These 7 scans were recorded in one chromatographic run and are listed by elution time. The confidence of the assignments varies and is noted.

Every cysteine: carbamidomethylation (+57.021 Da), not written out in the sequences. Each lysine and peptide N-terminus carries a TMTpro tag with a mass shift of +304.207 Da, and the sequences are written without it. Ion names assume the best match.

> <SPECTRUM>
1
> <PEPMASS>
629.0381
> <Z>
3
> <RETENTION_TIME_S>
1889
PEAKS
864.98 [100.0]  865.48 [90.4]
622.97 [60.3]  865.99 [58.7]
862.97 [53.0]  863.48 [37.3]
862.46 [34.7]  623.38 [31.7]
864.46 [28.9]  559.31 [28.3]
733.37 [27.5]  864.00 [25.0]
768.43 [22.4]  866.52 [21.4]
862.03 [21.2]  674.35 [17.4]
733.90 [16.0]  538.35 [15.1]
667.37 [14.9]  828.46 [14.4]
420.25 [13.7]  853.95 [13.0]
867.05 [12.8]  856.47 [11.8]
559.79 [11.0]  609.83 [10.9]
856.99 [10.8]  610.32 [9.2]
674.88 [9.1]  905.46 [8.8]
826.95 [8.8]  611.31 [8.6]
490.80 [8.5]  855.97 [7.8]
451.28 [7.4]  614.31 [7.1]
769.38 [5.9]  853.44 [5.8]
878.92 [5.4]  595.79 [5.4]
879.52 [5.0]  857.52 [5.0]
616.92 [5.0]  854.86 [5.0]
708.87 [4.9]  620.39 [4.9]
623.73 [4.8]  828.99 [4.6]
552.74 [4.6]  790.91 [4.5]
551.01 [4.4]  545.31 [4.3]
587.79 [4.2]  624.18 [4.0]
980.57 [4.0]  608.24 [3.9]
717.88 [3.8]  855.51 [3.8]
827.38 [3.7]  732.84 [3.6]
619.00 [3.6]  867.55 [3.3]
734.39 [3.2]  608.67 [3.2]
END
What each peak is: 420.25 [b1] | 451.28 [y1] | 490.80 [b3^2] | 538.35 [y2] | 559.31 [b4^2] | 609.83 [b5^2] | 622.97 [p-H2O^3] | 667.37 [y3] | 674.35 [b6^2] | 717.88 [b7^2] | 733.37 [y7^2] | 768.43 [y4] | 769.38 [y4 M+1] | 905.46 [y5] | 980.57 [b3]
Top hit: DKQHTESK
How sure: almost certain
Theoretical neutral mass: 1884.0887 Da; Residues whose order the peaks leave open: K2-Q3

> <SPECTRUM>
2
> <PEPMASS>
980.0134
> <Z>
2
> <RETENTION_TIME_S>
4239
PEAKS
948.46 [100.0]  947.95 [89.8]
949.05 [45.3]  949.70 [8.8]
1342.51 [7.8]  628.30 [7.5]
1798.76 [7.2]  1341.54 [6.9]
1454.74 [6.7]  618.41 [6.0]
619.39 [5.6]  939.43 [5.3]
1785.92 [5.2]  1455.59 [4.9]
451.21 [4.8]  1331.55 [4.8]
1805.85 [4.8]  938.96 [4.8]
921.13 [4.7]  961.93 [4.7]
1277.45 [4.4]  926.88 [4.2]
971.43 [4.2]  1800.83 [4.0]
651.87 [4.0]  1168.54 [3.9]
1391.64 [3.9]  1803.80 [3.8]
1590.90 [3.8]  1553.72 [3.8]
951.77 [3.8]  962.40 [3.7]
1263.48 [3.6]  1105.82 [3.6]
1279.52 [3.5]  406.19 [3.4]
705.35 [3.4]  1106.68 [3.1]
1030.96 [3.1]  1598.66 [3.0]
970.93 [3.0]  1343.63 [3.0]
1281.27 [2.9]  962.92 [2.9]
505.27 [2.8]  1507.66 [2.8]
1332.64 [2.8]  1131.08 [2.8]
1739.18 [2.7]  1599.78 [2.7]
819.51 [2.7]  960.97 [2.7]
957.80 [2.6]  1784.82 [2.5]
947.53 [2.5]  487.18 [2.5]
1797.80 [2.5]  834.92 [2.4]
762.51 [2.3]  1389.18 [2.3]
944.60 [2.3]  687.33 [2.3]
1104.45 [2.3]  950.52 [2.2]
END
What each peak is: 1507.66 [y18] | 1784.82 [b18]
Top hit: M(ox)GGAGPLGAGPGLWGGAGR
How sure: about even

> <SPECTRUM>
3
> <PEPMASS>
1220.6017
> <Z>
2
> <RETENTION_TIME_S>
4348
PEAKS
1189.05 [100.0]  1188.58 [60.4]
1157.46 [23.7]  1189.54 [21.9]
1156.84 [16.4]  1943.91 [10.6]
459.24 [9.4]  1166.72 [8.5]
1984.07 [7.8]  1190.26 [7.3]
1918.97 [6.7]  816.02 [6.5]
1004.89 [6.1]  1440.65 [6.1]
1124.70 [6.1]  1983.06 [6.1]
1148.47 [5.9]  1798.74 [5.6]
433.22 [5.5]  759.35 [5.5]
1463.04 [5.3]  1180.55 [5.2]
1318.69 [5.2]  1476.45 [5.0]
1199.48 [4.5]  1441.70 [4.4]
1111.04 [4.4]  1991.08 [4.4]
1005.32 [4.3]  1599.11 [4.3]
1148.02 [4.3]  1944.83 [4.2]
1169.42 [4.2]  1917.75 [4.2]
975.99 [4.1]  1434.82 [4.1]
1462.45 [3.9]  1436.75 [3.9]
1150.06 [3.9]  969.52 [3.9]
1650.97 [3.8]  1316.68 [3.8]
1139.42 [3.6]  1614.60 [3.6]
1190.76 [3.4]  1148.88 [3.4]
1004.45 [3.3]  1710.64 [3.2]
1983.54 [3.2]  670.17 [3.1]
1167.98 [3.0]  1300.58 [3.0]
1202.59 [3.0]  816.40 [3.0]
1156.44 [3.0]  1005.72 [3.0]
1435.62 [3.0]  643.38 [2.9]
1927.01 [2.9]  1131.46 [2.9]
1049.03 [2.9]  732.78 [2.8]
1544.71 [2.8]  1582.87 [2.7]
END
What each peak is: 433.22 [b1] | 459.24 [y4] | 643.38 [b3] | 759.35 [y7] | 1004.45 [y18^2] | 1202.59 [y11-NH3] | 1316.68 [y12] | 1582.87 [b11] | 1710.64 [y15]
Top hit: QPLSSM(ox)CPTIM(ox)VGQDGQVR
How sure: highly likely
Theoretical neutral mass: 2439.1881 Da; Residues whose order the peaks leave open: P2-L3, S5-C7, P8-M11, G13-D15, G16-R19

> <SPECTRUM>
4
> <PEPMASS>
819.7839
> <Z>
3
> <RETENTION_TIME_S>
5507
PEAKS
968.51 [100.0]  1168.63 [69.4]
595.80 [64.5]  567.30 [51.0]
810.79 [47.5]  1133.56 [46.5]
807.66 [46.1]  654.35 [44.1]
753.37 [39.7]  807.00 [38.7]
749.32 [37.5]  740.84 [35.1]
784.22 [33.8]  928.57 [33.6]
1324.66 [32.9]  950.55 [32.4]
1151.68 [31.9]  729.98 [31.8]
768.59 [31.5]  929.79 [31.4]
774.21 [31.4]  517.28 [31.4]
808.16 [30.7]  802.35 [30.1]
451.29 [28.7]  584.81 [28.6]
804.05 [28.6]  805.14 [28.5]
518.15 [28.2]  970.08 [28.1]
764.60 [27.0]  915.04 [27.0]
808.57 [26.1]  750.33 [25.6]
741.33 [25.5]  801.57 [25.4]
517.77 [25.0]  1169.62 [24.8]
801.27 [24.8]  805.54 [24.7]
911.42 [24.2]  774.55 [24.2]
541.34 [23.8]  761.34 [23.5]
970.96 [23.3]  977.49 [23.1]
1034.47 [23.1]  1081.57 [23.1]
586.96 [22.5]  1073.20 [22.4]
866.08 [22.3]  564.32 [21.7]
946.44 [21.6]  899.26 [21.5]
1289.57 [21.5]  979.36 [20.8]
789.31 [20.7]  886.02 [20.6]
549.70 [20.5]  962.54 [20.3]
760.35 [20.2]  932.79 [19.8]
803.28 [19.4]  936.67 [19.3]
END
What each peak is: 517.28 [y4] | 541.34 [y10^2] | 584.81 [y11^2] | 654.35 [y5] | 740.84 [y15^2] | 749.32 [b4] | 753.37 [y6] | 774.21 [b13^2] | 911.42 [y8] | 968.51 [y9] | 977.49 [b6] | 1034.47 [b7] | 1081.57 [y10] | 1133.56 [b8] | 1168.63 [y11] | 1169.62 [y11 M+1] | 1289.57 [b10] | 1324.66 [y13]
Top hit: VSEELDGVGVSIGSAVHTQLR
How sure: almost certain
Theoretical neutral mass: 2456.3196 Da; Residues whose order the peaks leave open: V1-E4, L5-D6, G9-V10, S14-A15, T18-R21

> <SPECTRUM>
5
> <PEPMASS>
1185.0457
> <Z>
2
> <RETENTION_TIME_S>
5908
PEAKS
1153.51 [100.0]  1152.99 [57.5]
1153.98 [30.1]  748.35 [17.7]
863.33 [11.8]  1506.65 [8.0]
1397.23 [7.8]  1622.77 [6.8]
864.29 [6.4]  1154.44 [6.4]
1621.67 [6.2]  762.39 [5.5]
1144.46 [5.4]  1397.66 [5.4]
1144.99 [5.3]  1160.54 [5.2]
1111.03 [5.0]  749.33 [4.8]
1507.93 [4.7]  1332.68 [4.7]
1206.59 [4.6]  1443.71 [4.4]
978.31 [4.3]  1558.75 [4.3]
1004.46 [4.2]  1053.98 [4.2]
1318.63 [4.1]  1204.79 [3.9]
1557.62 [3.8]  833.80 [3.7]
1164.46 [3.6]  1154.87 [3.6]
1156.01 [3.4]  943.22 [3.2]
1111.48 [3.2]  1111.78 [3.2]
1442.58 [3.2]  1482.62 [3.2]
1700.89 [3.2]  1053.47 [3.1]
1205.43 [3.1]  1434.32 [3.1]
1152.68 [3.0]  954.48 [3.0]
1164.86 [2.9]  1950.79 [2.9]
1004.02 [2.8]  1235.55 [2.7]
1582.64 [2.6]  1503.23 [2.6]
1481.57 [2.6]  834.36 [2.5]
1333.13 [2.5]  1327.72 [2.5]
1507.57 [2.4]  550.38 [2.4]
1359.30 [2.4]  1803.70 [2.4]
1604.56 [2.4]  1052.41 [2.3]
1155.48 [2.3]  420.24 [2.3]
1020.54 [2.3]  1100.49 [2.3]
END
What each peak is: 420.24 [b1] | 748.35 [y6] | 749.33 [y6 M+1] | 863.33 [y7] | 864.29 [y7 M+1] | 978.31 [y8] | 1164.46 [b7] | 1205.43 [y10] | 1318.63 [y11] | 1481.57 [y12] | 1506.65 [b10] | 1507.57 [b10 M+1] | 1582.64 [y13] | 1621.67 [b11] | 1622.77 [b11 M+1] | 1950.79 [b13-NH3]
Top hit: DM(ox)GYTYLNIDDCWIGGR
How sure: highly likely
Theoretical neutral mass: 2368.0789 Da; Residues whose order the peaks leave open: M2-Y4, N8-I9, C12-R17

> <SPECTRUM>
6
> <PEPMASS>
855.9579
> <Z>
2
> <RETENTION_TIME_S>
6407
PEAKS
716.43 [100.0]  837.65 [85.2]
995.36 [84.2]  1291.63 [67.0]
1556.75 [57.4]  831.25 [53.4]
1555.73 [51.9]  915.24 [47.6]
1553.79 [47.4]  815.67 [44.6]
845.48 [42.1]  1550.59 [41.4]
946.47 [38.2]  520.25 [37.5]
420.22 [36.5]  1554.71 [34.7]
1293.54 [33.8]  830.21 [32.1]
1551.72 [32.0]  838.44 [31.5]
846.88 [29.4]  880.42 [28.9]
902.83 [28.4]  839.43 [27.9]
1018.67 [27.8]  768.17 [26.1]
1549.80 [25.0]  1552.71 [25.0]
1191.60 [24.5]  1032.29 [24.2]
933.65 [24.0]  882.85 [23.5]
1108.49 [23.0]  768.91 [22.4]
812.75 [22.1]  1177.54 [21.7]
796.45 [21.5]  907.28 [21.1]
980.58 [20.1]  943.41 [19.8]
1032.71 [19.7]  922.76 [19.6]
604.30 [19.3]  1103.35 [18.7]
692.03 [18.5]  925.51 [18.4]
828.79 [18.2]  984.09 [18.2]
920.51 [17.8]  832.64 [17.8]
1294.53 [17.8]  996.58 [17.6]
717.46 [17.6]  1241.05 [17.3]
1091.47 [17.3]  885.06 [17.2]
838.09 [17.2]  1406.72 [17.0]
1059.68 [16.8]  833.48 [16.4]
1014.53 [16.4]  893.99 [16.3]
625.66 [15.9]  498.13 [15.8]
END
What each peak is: 420.22 [b1] | 716.43 [y6] | 717.46 [y6 M+1] | 831.25 [y7] | 846.88 [p-H2O^2] | 880.42 [b5] | 943.41 [y8-NH3] | 995.36 [b6] | 1059.68 [y9] | 1108.49 [b7] | 1291.63 [y11]
Top hit: DTMVEDLVVMVR
How sure: highly likely
Theoretical neutral mass: 1709.9017 Da; Residues whose order the peaks leave open: T2-M3, V4-E5, V8-R12

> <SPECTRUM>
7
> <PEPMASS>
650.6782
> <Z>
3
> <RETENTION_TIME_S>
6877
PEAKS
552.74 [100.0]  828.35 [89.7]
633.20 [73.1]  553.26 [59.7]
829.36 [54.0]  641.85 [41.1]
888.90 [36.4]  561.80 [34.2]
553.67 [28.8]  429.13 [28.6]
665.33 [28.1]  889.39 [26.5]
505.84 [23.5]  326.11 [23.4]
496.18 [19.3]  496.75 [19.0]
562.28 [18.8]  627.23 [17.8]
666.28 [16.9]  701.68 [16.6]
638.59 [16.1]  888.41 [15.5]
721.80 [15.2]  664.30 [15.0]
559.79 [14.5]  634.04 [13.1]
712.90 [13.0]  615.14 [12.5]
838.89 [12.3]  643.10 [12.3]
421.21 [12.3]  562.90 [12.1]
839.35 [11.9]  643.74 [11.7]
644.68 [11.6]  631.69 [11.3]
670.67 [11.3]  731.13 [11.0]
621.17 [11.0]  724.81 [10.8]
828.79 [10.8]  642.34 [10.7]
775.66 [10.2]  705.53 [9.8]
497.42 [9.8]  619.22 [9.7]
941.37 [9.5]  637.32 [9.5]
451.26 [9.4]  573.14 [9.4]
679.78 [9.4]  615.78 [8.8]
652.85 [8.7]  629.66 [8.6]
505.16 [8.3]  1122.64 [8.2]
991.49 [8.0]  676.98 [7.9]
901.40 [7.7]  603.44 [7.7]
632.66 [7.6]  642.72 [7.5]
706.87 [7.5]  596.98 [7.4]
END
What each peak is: 421.21 [y3] | 505.16 [b6^2] | 552.74 [b7-H2O^2] | 561.80 [b7^2] | 643.74 [y10^2 or b8^2] | 664.30 [b3] | 665.33 [y5] | 828.35 [y6] | 838.89 [b11^2] | 888.90 [b12^2] | 941.37 [y7] | 991.49 [b6-H2O] | 1122.64 [b7]
Top hit: IFVEESIYDEFVR
How sure: highly likely
Theoretical neutral mass: 1949.0107 Da; Residues whose order the peaks leave open: I1-V3, E4-S6, D9-E10

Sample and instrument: Origin (species): Macaca mulatta. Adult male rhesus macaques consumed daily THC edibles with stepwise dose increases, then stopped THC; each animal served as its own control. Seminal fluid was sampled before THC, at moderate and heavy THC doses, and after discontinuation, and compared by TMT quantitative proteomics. Recorded for this sample: run type: fraction series; material: seminal fluid; mixed conditions: pre-THC, moderate THC, heavy THC and post-discontinuation samples plus pooled reference. The digestion used trypsin. For these measurements the instrument was Orbitrap Fusion. The fragment scans are low resolution (about ±0.5 m/z).